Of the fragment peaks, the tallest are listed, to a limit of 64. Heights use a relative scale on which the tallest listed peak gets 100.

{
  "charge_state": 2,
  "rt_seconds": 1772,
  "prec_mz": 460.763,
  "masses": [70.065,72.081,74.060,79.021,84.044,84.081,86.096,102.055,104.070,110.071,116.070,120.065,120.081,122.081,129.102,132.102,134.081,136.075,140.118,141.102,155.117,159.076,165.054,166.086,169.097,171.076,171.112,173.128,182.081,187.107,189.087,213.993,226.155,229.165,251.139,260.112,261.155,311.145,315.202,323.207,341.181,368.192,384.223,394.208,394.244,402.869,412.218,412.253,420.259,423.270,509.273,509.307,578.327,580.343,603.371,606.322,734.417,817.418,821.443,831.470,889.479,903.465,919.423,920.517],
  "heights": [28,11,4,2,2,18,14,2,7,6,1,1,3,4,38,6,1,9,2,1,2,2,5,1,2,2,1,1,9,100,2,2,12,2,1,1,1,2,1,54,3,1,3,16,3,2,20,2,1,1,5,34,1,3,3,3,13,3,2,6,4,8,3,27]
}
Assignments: 187.11 y2; 315.20 y3; 412.25 y4; 509.31 y5; 580.34 y6; 341.18 b3; 412.22 b4; 509.27 b5; 606.32 b6; 734.42 b7; 831.47 b8; 169.10 y2-H2O; 394.24 y4-H2O; 394.21 b4-H2O; 84.04 a1; 384.22 a4; 578.33 a6; 920.52 precursor; 226.16 internal PK; 323.21 internal PPK; 420.26 internal PPKP; 70.07 P immonium; 74.06 T immonium; 84.08 K-NH3 immonium
Suggested sequence: (pyro)-QTKAPPKPA
Conf.: near certain
Monoisotopic mass: 919.5127 Da
Bond coverage: 6 of 8
Protein's organism: Homo sapiens
Precursor neutral mass: 919.511 Da
Residues the ladder does not order: Q1-K3

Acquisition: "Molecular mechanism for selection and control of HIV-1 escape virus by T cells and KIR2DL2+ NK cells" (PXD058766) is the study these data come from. The study's record names Homo sapiens and Human immunodeficiency virus 1. Note that the peptides were measured with no protease digestion. Acquisition was done on Q Exactive HF.